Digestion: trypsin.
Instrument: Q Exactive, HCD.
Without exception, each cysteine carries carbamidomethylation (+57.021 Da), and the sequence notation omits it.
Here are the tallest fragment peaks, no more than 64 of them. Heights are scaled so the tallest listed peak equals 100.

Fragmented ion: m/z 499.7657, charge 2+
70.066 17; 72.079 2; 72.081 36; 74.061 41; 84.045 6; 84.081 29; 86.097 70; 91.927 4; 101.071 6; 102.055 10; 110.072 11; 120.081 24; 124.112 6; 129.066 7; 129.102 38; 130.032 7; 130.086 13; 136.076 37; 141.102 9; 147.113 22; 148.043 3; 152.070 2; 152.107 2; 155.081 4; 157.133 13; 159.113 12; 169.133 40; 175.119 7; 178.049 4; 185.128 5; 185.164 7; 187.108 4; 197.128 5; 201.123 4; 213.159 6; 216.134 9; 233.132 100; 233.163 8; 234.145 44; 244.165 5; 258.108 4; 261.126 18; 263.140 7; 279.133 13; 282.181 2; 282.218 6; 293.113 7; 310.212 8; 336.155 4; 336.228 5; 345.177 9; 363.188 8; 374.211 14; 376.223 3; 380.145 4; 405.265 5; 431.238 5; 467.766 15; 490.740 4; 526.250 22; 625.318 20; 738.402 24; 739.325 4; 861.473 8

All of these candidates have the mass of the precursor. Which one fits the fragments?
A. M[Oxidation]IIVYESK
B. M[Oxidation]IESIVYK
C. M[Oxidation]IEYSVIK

A fits best.

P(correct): 0.99
Assigned peaks: 72.081 Imm-V; 84.045 Imm-E-H2O; 84.081 Imm-K-NH3; 86.097 Imm-L/I; 102.055 Imm-E; 129.102 y1-H2O; 130.086 y1-NH3; 136.076 Imm-Y; 147.113 y1; 185.164 internal-IV-CO; 197.128 b2-CH4SO; 213.159 internal-IV; 216.134 y2-H2O; 233.132 a2; 234.145 y2; 261.126 b2; 263.140 internal-VY; 293.113 internal-YE; 310.212 b3-CH4SO; 345.177 y3-H2O; 363.188 y3; 374.211 b3; 376.223 internal-IVY; 380.145 internal-YES; 467.766 precursor-CH4SO++; 526.250 y4; 625.318 y5; 738.402 y6